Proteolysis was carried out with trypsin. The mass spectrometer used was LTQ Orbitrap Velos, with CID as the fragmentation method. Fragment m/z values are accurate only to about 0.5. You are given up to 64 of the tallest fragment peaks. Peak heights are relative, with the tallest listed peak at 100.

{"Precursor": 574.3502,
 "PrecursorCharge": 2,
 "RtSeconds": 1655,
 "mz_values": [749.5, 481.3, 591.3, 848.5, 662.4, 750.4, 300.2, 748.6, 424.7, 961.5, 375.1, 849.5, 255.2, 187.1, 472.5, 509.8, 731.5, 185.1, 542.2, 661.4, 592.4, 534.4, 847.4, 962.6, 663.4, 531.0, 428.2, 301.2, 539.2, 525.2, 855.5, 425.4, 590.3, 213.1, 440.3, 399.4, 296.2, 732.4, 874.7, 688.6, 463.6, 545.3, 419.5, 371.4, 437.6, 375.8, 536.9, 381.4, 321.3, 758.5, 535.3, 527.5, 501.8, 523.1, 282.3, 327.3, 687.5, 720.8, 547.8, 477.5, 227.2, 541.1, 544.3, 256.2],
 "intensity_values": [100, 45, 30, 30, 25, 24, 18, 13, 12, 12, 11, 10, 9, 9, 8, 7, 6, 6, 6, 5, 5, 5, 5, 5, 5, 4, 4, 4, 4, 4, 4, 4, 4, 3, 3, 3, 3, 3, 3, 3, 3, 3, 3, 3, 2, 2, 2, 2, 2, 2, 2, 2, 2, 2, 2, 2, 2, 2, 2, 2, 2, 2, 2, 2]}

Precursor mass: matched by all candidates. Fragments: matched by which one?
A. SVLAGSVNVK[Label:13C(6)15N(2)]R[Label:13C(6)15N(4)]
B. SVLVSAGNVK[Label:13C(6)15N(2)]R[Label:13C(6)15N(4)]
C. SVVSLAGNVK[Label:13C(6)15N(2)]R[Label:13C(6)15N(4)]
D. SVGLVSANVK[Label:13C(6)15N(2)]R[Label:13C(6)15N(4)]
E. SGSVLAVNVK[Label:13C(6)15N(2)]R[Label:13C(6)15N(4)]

Candidate B: SVLVSAGNVK[Label:13C(6)15N(2)]R[Label:13C(6)15N(4)].

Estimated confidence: firm
Fragment matches:
185.1 → y1
187.1 → b2
296.2 → y5^2
300.2 → b3
321.3 → y2
371.4 → a4
375.1 → y7^2
381.4 → b4-H2O
399.4 → b4
424.7 → y8^2
481.3 → y9^2
534.4 → y4
535.3 → y4 isotope
539.2 → b6-H2O
591.3 → y5
592.4 → y5 isotope
662.4 → y6
663.4 → y6 isotope
731.5 → y7-H2O
749.5 → y7
750.4 → y7 isotope
848.5 → y8
849.5 → y8 isotope
961.5 → y9
962.6 → y9 isotope